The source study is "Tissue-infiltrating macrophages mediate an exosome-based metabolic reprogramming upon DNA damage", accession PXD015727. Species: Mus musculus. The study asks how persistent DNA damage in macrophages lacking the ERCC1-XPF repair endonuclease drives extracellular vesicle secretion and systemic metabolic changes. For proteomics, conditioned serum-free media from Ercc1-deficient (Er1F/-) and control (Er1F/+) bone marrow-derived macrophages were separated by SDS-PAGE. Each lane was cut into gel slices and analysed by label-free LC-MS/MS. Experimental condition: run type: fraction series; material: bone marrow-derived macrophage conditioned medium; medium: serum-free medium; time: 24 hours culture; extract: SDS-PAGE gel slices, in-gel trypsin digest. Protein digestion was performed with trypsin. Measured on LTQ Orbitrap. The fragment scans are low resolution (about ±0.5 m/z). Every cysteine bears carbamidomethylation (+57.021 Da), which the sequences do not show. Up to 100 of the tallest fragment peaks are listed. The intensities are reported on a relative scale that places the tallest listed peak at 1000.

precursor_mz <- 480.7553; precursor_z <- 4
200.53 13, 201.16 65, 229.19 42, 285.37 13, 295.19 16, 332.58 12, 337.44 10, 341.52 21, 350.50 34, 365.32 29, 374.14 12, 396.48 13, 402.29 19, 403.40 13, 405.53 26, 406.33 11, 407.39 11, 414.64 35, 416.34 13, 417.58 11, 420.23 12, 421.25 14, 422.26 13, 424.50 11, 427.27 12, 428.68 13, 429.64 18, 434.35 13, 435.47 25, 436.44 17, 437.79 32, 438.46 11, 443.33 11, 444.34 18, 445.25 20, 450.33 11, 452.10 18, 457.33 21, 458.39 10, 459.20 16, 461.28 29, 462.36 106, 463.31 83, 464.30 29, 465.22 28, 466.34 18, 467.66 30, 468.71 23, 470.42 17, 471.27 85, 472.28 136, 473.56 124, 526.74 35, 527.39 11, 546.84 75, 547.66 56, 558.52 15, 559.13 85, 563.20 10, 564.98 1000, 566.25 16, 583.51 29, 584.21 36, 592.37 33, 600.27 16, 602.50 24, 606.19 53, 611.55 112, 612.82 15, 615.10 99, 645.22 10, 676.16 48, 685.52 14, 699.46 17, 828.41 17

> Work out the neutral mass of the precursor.
M = (m/z − 1.00728) × 4 = 1918.992 Da.

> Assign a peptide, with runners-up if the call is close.
1) DLNRAEEFAQKFNIPK: 99%

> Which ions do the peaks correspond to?
ion	m/z
y4	471.27
y7 2+ +QKF	437.79
y8 2+ +A	473.56
y9 2+ +F	546.84
y10 2+ +E	611.55
y14 3+	564.98
b2 +DL	229.19
a2	201.16

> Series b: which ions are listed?
b2.